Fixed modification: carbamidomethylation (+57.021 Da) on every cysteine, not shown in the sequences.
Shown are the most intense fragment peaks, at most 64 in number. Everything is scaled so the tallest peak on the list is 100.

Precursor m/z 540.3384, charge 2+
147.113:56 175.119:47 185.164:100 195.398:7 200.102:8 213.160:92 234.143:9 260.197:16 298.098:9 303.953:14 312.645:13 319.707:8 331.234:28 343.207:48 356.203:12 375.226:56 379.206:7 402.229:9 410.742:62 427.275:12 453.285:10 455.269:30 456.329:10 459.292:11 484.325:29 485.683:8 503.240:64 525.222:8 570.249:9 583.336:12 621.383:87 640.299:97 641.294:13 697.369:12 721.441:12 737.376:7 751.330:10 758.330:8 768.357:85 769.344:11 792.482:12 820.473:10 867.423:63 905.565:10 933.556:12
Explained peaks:
| m/z | ion |
|---|---|
| 147.11 | y1 |
| 260.20 | y2 |
| 331.23 | y3 |
| 375.23 | b6++ |
| 379.21 | internal-IHQ |
| 402.23 | b7-NH3++ |
| 410.74 | b7++ |
| 453.29 | y8-H2O++ |
| 456.33 | a4 |
| 459.29 | y4 |
| 484.33 | b4 |
| 621.38 | b5 |
| 792.48 | a7 |
| 820.47 | b7 |
| 905.57 | y8-H2O |
| 933.56 | b8 |
Best match: RTIIHQAIK
Probability: 0.98
Calculated monoisotopic mass: 1078.6611 Da; Mass error: +1.1 ppm; Matched intensity: 34%; Measured neutral mass: 1078.662 Da; Order not fixed by the main ion series: R1-I4

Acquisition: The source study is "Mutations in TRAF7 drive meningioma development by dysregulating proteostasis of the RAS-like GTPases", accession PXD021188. Sample: Homo sapiens. Tryptic digests of meningeal cells; about 3 µg peptides on an Ultimate 3000 RSLCnano with in-house C18 column and 140 min gradient, coupled to a Q Exactive HF; data-dependent top-16 acquisition, positive mode, HCD. The sample: material: primary meningeal cells; extract: tryptic digest, total proteome. Digestion was done with trypsin. MS used: Q Exactive HF.